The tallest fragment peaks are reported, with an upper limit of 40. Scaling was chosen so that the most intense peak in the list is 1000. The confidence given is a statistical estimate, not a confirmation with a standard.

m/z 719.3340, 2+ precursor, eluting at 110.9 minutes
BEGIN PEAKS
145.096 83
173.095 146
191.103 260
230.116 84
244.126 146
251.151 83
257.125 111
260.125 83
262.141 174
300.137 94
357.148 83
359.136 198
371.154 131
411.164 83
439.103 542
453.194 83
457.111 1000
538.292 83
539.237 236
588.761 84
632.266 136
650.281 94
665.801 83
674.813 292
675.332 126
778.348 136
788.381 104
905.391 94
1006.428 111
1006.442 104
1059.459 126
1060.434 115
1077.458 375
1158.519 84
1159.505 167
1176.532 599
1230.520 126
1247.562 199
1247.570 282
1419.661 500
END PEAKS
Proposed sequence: TASEGGFQNNAVATA - confident, 99%
Modifications: none
Calculated mass: 1436.6532 Da
Mass error: +0.2 ppm
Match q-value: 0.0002
Neutral mass: 1436.653 Da
Stretches of unproven order: T1-A2, E4-F7, T14-A15
Fragment assignments: 1176.532 b12 | 1077.458 b11 | 191.103 y2 | 1247.562 b13 | 262.141 y3 | 1159.505 b12-NH3 | 244.126 y3-H2O | 173.095 b2 | 632.266 b7-H2O | 778.348 b8 | 371.154 b4-H2O | 1059.459 b11-H2O | 1230.520 b13-NH3 | 1060.434 b11-NH3 | 1006.428 b10 | 788.381 y8 | 650.281 b7 | 1158.519 b12-H2O | 145.096 a2 | 260.125 b3

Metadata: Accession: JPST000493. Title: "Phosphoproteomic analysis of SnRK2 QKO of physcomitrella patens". Sample details: organism: Physcomitrella patens. For digestion, trypsin was used. MS/MS acquired on TripleTOF 5600.